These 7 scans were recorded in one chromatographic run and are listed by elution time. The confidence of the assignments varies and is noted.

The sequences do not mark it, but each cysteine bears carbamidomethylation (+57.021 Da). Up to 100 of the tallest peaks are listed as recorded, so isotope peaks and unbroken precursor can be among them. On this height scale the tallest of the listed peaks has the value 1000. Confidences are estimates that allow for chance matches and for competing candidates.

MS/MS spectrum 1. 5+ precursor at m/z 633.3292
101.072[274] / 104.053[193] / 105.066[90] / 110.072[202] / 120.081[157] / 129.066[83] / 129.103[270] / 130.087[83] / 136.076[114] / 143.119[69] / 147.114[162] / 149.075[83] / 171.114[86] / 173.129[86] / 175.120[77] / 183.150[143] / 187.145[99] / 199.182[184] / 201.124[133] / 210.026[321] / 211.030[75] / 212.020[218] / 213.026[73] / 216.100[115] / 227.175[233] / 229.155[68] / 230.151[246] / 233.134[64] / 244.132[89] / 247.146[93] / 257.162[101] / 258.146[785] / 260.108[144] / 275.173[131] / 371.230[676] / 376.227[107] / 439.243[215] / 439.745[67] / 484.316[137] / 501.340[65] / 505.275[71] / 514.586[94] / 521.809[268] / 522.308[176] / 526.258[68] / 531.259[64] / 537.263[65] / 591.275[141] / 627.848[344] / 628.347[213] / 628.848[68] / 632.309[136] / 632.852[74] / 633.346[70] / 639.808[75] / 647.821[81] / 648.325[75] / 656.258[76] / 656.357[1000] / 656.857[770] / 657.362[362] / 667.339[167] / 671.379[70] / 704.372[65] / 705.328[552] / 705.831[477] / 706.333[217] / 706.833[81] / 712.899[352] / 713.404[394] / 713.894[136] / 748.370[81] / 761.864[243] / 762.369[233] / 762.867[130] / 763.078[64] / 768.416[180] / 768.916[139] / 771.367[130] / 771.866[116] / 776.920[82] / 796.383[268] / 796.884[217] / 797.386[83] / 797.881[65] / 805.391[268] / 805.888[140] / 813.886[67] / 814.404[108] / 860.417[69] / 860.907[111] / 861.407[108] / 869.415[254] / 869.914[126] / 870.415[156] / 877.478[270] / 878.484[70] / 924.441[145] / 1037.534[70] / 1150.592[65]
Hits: {"MQGNKVEHEQIDLSQIGPDQRQELIQK picked at isotope +1": "confident, 98%"}
Theoretical neutral mass: 3160.5935 Da
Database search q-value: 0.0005
Measured neutral mass: 3161.610 Da (M+1 peak)
Peaks accounted for:
| m/z | ion |
|---|---|
| 147.114 | y1 |
| 275.173 | y2 |
| 501.340 | y4 |
| 521.809 | y8++ |
| 627.848 | y10++ |
| 656.357 | y11++ |
| 712.899 | y12++ |
| 260.108 | b2 |
| 924.441 | b8 |
| 591.275 | b10++ |
| 647.821 | b11++ |
| 705.328 | b12++ |
| 805.391 | b14++ |
| 537.263 | b14+++ |
| 869.415 | b15++ |
| 129.103 | y1-H2O |
| 130.087 | y1-NH3 |
| 257.162 | y2-H2O |
| 258.146 | y2-NH3 |
| 371.230 | y3-NH3 |
| 484.316 | y4-NH3 |
| 768.416 | y13-NH3++ |
| 796.383 | b14-H2O++ |
| 860.417 | b15-H2O++ |
| 860.907 | b15-NH3++ |
| 143.119 | int. IG-CO |
| 171.114 | int. IG |
| 173.129 | int. LS-CO |
| 199.182 | int. LI-CO |
| 201.124 | int. LS |
| 216.100 | int. SQ |
| 227.175 | int. LI |
| 101.072 | Imm-Q |
| 104.053 | Imm-M |
| 110.072 | Imm-H |
| 522.308 | y8++ isotope |
| 628.347 | y10++ isotope |
| 628.848 | y10++ 2nd isotope |
| 648.325 | b11++ isotope |
| 656.857 | y11++ isotope |
| 657.362 | y11++ 2nd isotope |
| 705.831 | b12++ isotope |
| 706.333 | b12++ 2nd isotope |
| 706.833 | b12++ 3rd isotope |
| 713.404 | y12++ isotope |
| 768.916 | y13-NH3++ isotope |
| 796.884 | b14-H2O++ isotope |
| 797.386 | b14-H2O++ 2nd isotope |
| 797.881 | b14-H2O++ 3rd isotope |
| 805.888 | b14++ isotope |
| 861.407 | b15-NH3++ isotope |
| 869.914 | b15++ isotope |
| 870.415 | b15++ 2nd isotope |

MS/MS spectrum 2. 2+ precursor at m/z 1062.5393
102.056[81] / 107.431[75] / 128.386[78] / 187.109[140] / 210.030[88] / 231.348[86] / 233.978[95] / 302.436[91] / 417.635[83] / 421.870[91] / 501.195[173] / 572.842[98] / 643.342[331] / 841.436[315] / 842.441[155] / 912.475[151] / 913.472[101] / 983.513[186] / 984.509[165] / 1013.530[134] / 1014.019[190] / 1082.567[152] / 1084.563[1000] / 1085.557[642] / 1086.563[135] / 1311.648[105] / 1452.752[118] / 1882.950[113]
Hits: {"AEDNAVAAAEVVAAPTPVENGK picked at isotope +1": "fairly confident, 90%"}
Theoretical neutral mass: 2122.0542 Da
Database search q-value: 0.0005
Measured neutral mass: 2123.064 Da (M+1 peak)
Peaks accounted for:
| m/z | ion |
|---|---|
| 643.342 | y6 |
| 841.436 | y8 |
| 912.475 | y9 |
| 983.513 | y10 |
| 1082.567 | y11 |
| 1452.752 | y15 |
| 501.195 | b5 |
| 187.109 | y2-NH3 |
| 102.056 | Imm-E |
| 842.441 | y8 isotope |
| 913.472 | y9 isotope |
| 984.509 | y10 isotope |

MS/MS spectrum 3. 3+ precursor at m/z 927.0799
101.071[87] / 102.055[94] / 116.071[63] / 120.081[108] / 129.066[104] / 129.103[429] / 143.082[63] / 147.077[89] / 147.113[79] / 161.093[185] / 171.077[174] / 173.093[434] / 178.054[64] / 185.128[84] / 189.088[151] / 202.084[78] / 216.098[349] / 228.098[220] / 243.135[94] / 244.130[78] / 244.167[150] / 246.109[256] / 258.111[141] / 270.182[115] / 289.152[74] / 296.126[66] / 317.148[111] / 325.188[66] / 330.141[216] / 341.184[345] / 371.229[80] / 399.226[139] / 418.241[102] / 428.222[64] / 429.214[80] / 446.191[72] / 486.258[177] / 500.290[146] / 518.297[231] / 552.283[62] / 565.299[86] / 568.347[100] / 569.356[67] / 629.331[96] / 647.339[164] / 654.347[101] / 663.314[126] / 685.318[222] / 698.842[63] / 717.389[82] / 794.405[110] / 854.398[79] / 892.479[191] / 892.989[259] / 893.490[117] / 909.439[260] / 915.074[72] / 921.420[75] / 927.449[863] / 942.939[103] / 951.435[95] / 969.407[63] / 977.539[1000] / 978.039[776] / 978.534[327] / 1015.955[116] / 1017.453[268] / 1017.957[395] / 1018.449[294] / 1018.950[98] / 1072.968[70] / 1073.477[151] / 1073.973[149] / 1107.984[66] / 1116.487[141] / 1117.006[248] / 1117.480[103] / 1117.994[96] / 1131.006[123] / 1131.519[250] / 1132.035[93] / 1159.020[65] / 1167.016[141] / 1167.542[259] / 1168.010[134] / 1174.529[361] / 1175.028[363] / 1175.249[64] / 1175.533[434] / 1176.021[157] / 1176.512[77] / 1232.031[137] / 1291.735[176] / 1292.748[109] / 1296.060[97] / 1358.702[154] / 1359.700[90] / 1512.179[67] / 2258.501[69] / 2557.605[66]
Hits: {"TSGAETSNEQEEASFFDLQKDETSK picked at isotope +1": "leaning, 75%", "TSGAETSN(deam)EQEEASFFDLQKDETSK": "doubtful, 15%"}
Measured neutral mass: 2778.218 Da (M+1 peak)
Peaks accounted for for the first candidate:
| m/z | ion |
|---|---|
| 147.113 | y1 |
| 951.435 | y16++ |
| 1015.955 | y17++ |
| 1072.968 | y18++ |
| 1116.487 | y19++ |
| 1167.016 | y20++ |
| 189.088 | b2 |
| 246.109 | b3 |
| 317.148 | b4 |
| 446.191 | b5 |
| 129.103 | y1-H2O |
| 942.939 | y16-NH3++ |
| 1107.984 | y19-NH3++ |
| 171.077 | b2-H2O |
| 228.098 | b3-H2O |
| 161.093 | a2 |
| 289.152 | a4 |
| 101.071 | Imm-Q |
| 102.055 | Imm-E |
| 120.081 | Imm-F |
| 1073.477 | y18++ isotope |
| 1073.973 | y18++ 2nd isotope |

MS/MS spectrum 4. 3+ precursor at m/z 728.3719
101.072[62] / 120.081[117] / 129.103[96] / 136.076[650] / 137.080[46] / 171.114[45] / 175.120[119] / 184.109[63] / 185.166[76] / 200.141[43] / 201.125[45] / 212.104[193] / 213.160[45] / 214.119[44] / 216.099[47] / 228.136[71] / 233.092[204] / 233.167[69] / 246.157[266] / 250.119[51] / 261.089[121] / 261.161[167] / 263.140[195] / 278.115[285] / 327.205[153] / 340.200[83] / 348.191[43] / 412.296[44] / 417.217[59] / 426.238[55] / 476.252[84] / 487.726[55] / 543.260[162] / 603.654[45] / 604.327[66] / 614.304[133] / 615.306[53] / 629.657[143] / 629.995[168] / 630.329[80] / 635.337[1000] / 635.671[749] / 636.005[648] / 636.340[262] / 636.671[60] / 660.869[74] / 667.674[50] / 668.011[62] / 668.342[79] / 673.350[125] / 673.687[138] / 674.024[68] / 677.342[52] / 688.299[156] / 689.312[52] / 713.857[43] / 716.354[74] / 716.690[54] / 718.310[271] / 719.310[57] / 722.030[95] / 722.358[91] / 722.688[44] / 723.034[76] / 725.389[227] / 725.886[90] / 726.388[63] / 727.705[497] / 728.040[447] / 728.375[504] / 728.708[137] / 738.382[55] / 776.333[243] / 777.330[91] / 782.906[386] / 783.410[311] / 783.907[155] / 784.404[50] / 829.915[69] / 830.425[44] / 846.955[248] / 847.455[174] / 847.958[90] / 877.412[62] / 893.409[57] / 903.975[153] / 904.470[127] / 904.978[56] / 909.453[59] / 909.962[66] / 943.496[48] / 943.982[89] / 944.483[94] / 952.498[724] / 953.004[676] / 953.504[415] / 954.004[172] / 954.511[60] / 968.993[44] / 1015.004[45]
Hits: {"YNPNKDELTIVSERFEAR picked at isotope +2": "confident, 99%"}
Theoretical neutral mass: 2180.0862 Da
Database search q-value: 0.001
Measured neutral mass: 2182.094 Da (M+2 peak)
Peaks accounted for:
| m/z | ion |
|---|---|
| 175.120 | y1 |
| 246.157 | y2 |
| 604.327 | y10++ |
| 660.869 | y11++ |
| 725.389 | y12++ |
| 782.906 | y13++ |
| 846.955 | y14++ |
| 903.975 | y15++ |
| 952.498 | y16++ |
| 635.337 | y16+++ |
| 673.350 | y17+++ |
| 278.115 | b2 |
| 877.412 | y7-NH3 |
| 943.496 | y16-H2O++ |
| 943.982 | y16-NH3++ |
| 261.089 | b2-NH3 |
| 250.119 | a2 |
| 722.030 | parent-NH3+++ |
| 727.705 | parent+++ |
| 184.109 | int. NP-CO |
| 185.166 | int. IV-CO |
| 212.104 | int. NP |
| 213.160 | int. IV |
| 340.200 | int. PNK |
| 120.081 | Imm-F |
| 136.076 | Imm-Y |
| 137.080 | Imm-Y isotope |
| 635.671 | y16+++ isotope |
| 636.005 | y16+++ 2nd isotope |
| 636.340 | y16+++ 3rd isotope |
| 673.687 | y17+++ isotope |
| 674.024 | y17+++ 2nd isotope |
| 722.358 | parent-NH3+++ isotope |
| 722.688 | parent-NH3+++ 2nd isotope |
| 725.886 | y12++ isotope |
| 726.388 | y12++ 2nd isotope |
| 728.040 | parent+++ isotope |
| 728.375 | parent+++ 2nd isotope |
| 728.708 | parent+++ 3rd isotope |
| 783.410 | y13++ isotope |
| 783.907 | y13++ 2nd isotope |
| 784.404 | y13++ 3rd isotope |
| 847.455 | y14++ isotope |
| 847.958 | y14++ 2nd isotope |
| 904.470 | y15++ isotope |
| 904.978 | y15++ 2nd isotope |
| 944.483 | y16-NH3++ isotope |
| 953.004 | y16++ isotope |
| 953.504 | y16++ 2nd isotope |
| 954.004 | y16++ 3rd isotope |

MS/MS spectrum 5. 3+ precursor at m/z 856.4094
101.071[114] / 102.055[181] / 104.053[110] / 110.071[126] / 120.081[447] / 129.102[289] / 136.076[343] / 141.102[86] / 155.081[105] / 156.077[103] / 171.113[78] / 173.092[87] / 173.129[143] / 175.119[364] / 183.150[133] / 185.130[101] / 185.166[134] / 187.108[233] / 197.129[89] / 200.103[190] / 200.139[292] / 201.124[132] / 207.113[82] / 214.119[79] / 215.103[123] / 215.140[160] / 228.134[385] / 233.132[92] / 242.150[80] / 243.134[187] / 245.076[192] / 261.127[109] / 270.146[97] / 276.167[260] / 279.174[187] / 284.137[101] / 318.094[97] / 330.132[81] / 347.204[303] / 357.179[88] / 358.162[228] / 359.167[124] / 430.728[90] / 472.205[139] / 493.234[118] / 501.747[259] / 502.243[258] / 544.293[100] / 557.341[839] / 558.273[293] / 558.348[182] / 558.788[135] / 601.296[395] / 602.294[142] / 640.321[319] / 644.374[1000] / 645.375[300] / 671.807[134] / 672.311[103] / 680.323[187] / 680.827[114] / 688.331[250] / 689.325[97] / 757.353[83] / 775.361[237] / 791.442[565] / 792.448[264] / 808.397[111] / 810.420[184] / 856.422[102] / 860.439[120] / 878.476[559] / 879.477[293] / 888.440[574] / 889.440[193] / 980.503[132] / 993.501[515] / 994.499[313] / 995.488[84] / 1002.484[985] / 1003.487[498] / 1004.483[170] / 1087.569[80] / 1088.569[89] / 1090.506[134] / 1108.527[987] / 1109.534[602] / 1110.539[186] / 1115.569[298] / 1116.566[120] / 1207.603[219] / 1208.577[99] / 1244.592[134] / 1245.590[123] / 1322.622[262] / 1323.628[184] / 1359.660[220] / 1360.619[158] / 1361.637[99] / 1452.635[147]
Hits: {"SDREISSLNIEDVDDSFSPIATR picked at isotope +1": "fairly confident, 90%"}
Theoretical neutral mass: 2565.2195 Da
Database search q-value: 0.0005
Measured neutral mass: 2566.206 Da (M+1 peak)
Peaks accounted for:
| m/z | ion |
|---|---|
| 175.119 | y1 |
| 276.167 | y2 |
| 347.204 | y3 |
| 557.341 | y5 |
| 279.174 | y5++ |
| 644.374 | y6 |
| 791.442 | y7 |
| 878.476 | y8 |
| 993.501 | y9 |
| 1108.527 | y10 |
| 1207.603 | y11 |
| 1322.622 | y12 |
| 601.296 | b5 |
| 688.331 | b6 |
| 775.361 | b7 |
| 888.440 | b8 |
| 1002.484 | b9 |
| 501.747 | b9++ |
| 1115.569 | b10 |
| 680.323 | b12++ |
| 1090.506 | y10-H2O |
| 757.353 | b7-H2O |
| 493.234 | b9-NH3++ |
| 671.807 | b12-NH3++ |
| 1087.569 | a10 |
| 155.081 | int. AT-H2O |
| 173.092 | int. AT |
| 173.129 | int. IS-CO |
| 185.130 | int. IA |
| 187.108 | int. DV-CO |
| 200.139 | int. LN-CO |
| 201.124 | int. IS |
| 215.103 | int. DV |
| 215.140 | int. EI-CO |
| 228.134 | int. LN |
| 243.134 | int. EI |
| 245.076 | int. ED |
| 318.094 | int. DDS |
| 330.132 | int. DVD |
| 357.179 | int. NIE |
| 358.162 | int. IED |
| 472.205 | int. NIED |
| 102.055 | Imm-E |
| 120.081 | Imm-F |
| 359.167 | int. IED isotope |
| 558.348 | y5 isotope |
| 602.294 | b5 isotope |
| 645.375 | y6 isotope |
| 672.311 | b12-NH3++ isotope |
| 680.827 | b12++ isotope |
| 792.448 | y7 isotope |
| 879.477 | y8 isotope |
| 889.440 | b8 isotope |
| 994.499 | y9 isotope |
| 1003.487 | b9 isotope |
| 1004.483 | b9 2nd isotope |
| 1088.569 | a10 isotope |
| 1109.534 | y10 isotope |
| 1110.539 | y10 2nd isotope |
| 1116.566 | b10 isotope |
| 1323.628 | y12 isotope |

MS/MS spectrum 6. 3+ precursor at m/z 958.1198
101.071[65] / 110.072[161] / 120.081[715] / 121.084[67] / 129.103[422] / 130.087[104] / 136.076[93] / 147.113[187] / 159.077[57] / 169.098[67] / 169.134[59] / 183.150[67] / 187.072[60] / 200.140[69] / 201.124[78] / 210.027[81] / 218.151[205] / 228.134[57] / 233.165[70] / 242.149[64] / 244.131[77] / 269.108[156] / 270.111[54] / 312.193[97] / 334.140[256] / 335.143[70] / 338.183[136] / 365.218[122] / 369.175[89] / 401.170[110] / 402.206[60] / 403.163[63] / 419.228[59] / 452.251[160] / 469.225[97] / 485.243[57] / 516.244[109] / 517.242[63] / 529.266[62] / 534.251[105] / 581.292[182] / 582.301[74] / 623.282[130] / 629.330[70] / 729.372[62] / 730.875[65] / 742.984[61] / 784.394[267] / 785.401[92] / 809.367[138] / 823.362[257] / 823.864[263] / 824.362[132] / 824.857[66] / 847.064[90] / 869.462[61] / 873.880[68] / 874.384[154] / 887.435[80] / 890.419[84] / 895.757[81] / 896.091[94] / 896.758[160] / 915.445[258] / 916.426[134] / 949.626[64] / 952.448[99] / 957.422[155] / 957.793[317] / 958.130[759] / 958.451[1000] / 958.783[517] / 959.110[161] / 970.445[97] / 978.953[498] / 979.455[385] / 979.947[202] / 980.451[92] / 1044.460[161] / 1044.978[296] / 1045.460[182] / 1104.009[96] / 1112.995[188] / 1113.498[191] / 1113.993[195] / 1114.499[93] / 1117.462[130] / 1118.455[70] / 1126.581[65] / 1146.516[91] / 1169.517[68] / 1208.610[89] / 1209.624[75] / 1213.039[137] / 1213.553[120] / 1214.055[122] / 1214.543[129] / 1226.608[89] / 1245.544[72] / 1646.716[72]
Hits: {"ADFISLHMPLTPSTDKCFNDESFAK picked at isotope +1": "confident, 99%"}
Theoretical neutral mass: 2870.3255 Da
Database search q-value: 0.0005
Measured neutral mass: 2871.338 Da (M+1 peak)
Peaks accounted for:
| m/z | ion |
|---|---|
| 147.113 | y1 |
| 218.151 | y2 |
| 365.218 | y3 |
| 452.251 | y4 |
| 581.292 | y5 |
| 1117.462 | y9 |
| 1245.544 | y10 |
| 623.282 | y10++ |
| 823.362 | y14++ |
| 873.880 | y15++ |
| 978.953 | y17++ |
| 1044.460 | y18++ |
| 1112.995 | y19++ |
| 1213.039 | y21++ |
| 895.757 | y23+++ |
| 187.072 | b2 |
| 334.140 | b3 |
| 534.251 | b5 |
| 784.394 | b7 |
| 915.445 | b8 |
| 1226.608 | b11 |
| 129.103 | y1-H2O |
| 130.087 | y1-NH3 |
| 200.140 | y2-H2O |
| 201.124 | y2-NH3 |
| 970.445 | y17-NH3++ |
| 1104.009 | y19-H2O++ |
| 516.244 | b5-H2O |
| 629.330 | b6-H2O |
| 1208.610 | b11-H2O |
| 159.077 | a2 |
| 244.131 | int. DK |
| 269.108 | int. HM |
| 312.193 | int. PLT |
| 338.183 | int. SLH |
| 469.225 | int. SLHM |
| 110.072 | Imm-H |
| 120.081 | Imm-F |
| 121.084 | Imm-F isotope |
| 270.111 | int. HM isotope |
| 335.143 | b3 isotope |
| 517.242 | b5-H2O isotope |
| 785.401 | b7 isotope |
| 823.864 | y14++ isotope |
| 824.362 | y14++ 2nd isotope |
| 824.857 | y14++ 3rd isotope |
| 874.384 | y15++ isotope |
| 896.091 | y23+++ isotope |
| 979.455 | y17++ isotope |
| 1113.498 | y19++ isotope |
| 1113.993 | y19++ 2nd isotope |
| 1114.499 | y19++ 3rd isotope |

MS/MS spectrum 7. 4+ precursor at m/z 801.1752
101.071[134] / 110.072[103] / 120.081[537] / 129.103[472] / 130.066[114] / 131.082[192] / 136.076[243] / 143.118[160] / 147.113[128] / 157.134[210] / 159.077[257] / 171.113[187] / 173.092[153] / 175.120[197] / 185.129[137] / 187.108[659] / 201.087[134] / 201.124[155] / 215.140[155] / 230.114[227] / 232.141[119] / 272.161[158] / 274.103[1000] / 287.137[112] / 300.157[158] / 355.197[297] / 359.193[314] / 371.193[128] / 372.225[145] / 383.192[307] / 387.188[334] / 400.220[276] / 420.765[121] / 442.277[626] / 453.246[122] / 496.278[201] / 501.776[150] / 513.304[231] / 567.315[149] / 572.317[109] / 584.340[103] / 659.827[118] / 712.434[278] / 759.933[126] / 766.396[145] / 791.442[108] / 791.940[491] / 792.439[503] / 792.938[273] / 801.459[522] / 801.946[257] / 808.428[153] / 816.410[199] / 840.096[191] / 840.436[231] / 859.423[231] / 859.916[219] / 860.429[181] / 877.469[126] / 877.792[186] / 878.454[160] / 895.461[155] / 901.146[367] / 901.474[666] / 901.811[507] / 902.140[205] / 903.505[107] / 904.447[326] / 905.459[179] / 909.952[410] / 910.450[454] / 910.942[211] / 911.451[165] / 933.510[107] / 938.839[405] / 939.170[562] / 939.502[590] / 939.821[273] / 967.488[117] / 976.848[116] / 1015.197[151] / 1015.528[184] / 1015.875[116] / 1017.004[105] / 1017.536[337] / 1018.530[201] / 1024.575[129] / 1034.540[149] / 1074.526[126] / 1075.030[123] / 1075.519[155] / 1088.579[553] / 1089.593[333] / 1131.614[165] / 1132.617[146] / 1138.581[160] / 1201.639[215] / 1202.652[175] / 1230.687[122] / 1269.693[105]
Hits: {"TGDIIALAGLKDTITGETLCDSDKPVVLER picked at isotope +1": "confident, 99%"}
Theoretical neutral mass: 3199.6646 Da
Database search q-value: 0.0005
Measured neutral mass: 3200.672 Da (M+1 peak)
Peaks accounted for:
| m/z | ion |
|---|---|
| 175.120 | y1 |
| 712.434 | y6 |
| 420.765 | y7++ |
| 766.396 | y13++ |
| 859.423 | y15++ |
| 909.952 | y16++ |
| 1017.004 | y18++ |
| 1074.526 | y19++ |
| 1138.581 | y20++ |
| 877.469 | y24+++ |
| 901.146 | y25+++ |
| 938.839 | y26+++ |
| 159.077 | b2 |
| 274.103 | b3 |
| 387.188 | b4 |
| 1269.693 | b13 |
| 287.137 | y2-NH3 |
| 400.220 | y3-NH3 |
| 1024.575 | y9-H2O |
| 933.510 | b19-H2O++ |
| 131.082 | a2 |
| 359.193 | a4 |
| 272.161 | int. ITG |
| 901.474 | y25+++ isotope |
| 901.811 | y25+++ 2nd isotope |
| 902.140 | y25+++ 3rd isotope |
| 910.450 | y16++ isotope |
| 939.170 | y26+++ isotope |
| 939.502 | y26+++ 2nd isotope |
| 1075.030 | y19++ isotope |

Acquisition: Sample from Marchantia polymorpha. enzyme=trypsin. Measured on Q Exactive (HCD).